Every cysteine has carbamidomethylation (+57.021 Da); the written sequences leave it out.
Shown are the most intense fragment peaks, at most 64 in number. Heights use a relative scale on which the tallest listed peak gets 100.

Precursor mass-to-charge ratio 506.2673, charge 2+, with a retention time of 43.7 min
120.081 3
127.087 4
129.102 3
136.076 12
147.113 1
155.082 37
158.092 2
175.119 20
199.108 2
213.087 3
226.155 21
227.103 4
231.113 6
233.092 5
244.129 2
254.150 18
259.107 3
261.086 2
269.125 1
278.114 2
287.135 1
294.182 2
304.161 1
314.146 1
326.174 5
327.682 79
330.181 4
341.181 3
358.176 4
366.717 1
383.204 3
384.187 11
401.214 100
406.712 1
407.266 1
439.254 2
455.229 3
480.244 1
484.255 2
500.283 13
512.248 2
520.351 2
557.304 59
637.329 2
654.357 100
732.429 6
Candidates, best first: {"(pyro)-QFVPGVPER": "99%"}
Monoisotopic mass: 1010.5185 Da
Precursor error: +1.5 ppm
Protein: Desert hedgehog protein (DHH, O43323)
Residues: 47-55
Precursor neutral mass: 1010.520 Da
Explained peaks: y6 654.357, y3 401.214, y6(2+) 327.682, y5 557.304, internal PG 155.082, y1 175.119, internal VPG 254.150, y4 500.283, y3-NH3 384.187, a2 231.113, internal PG-CO 127.087, a3 330.181, b3 358.176, internal PE 227.103, y3-H2O 383.204, immonium F 120.081, b2 259.107, b4 455.229, b5 512.248, y6-NH3 637.329, a5 484.255, internal PE-CO 199.108, y1-NH3 158.092, internal PGVPE 480.244, y2-NH3 287.135, y2 304.161

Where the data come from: Species of origin: Homo sapiens. The digestion used trypsin. Fragmentation = HCD.